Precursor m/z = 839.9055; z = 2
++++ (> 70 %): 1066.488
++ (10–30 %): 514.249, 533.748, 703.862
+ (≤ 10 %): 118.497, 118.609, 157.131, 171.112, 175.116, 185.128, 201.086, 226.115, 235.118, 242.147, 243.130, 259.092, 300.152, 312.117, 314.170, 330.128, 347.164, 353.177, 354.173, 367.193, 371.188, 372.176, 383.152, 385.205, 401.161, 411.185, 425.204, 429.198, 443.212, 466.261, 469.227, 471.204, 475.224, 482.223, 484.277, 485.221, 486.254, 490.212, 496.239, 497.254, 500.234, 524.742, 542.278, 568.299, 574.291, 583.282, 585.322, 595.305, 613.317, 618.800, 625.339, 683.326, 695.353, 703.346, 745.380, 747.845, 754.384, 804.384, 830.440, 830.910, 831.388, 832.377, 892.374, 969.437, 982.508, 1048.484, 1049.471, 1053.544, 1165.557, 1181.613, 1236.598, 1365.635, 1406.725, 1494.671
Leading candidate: ALEEAVPHEEVQGDR - near certain
PTMs: none
Chemical formula: C70H111N21O27
Monoisotopic mass: 1677.7958 Da
Error: +0.4 ppm
Matched intensity: 77%
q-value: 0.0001
Protein's organism: Marchantia polymorpha
Neutral mass: 1677.796 Da
Residues whose order the peaks leave open: G13-D14
Matched peaks: y1 (175.116) | y3 (347.164) | y4 (475.224) | y5 (574.291) | y7 (832.377) | y8 (969.437) | y8^2 (485.221) | y9 (1066.488) | y9^2 (533.748) | y10 (1165.557) | y10^2 (583.282) | y11 (1236.598) | y11^2 (618.800) | y12 (1365.635) | y12^2 (683.326) | y13 (1494.671) | y13^2 (747.845) | y14^2 (804.384) | b2 (185.128) | b3 (314.170) | b4 (443.212) | b5 (514.249) | b6 (613.317) | y9-18 (1048.484) | y9-17 (1049.471) | y9-18^2 (524.742) | b4-18 (425.204) | b5-18 (496.239) | b6-18 (595.305) | a2 (157.131) | a5 (486.254) | a6 (585.322) | precursor-17^2 (831.388) | internal-AV (171.112) | internal-EA (201.086) | internal-PH (235.118) | internal-EE (259.092) | internal-EAV (300.152) | internal-EEA-18 (312.117) | internal-EEA (330.128) | internal-LEE (372.176) | internal-EEAV (429.198)

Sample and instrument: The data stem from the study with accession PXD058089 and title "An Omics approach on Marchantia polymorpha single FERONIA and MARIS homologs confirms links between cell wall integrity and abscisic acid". This one is from Marchantia polymorpha. The sample: run type: fraction series; material: thallus with rhizoids; pooled conditions: Tak-1, Tak-2, Mpfer-1, Mpmri-1; extract: strong cation exchange fractionation; fraction: SCX fraction 5. enzyme=trypsin. Instrument used: Q Exactive Plus. Fragmentation used: HCD.